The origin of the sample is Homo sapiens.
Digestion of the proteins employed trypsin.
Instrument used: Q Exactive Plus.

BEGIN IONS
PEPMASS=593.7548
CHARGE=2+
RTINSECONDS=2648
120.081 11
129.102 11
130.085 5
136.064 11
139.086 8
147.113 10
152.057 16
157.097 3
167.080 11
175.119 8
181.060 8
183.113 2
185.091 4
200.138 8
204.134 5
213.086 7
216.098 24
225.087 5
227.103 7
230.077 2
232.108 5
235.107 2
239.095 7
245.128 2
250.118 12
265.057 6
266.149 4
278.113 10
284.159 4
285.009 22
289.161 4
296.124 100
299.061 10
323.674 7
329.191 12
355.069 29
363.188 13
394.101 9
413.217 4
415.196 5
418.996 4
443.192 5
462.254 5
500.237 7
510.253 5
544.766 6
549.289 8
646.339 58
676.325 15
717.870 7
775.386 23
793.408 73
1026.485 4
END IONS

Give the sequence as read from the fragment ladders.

The precursor is at m/z 593.7548, its charge is 2+, and its neutral mass is 1185.495 Da.

For the y series, read from the C-terminus and start from water plus a proton (19.018):
y1 147.113: +128.095 = K
y3 363.188: +216.075 = perhaps D + T, or E + S (order unknown)
y4 462.254: +99.066 = V
y5 549.289: +87.035 = S
y6 646.339: +97.050 = P
y7 793.408: +147.069 = F
Whole peptide (MH+) minus the last y ion: 393.09 = unidentified residues

b ladder from the N-terminus, baseline proton = 1.007:
b(n) 265.057: +264.050 = unidentified residues
b(n) 394.101: +129.044 = E

Together the steps give {264.050}EFPSV{216.075}K, with each open stretch written as its mass.

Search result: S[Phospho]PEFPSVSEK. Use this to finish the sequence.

264.050 = S[Phospho]P (calculated 264.051)
216.075 = SE (calculated 216.075)
Total: 1185.495 Da calculated, 1185.495 Da from the precursor.

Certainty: firm, 99%
Labelled peaks: 120.081 [imm. F], 129.102 [y1-H2O], 130.085 [y1-NH3], 147.113 [y1], 157.097 [internal PS-CO], 167.080 [b2-H3PO4], 185.091 [internal PS], 227.103 [internal PE], 245.128 [internal FP], 265.057 [b2], 266.149 [internal PSV-H2O], 284.159 [internal PSV], 296.124 [b3-H3PO4], 323.674 [y6++], 363.188 [y3], 394.101 [b3], 443.192 [b4-H3PO4], 462.254 [y4], 500.237 [internal PSVSE], 510.253 [y9++], 544.766 [precursor-H3PO4++], 549.289 [y5], 646.339 [y6], 775.386 [y7-H2O], 793.408 [y7]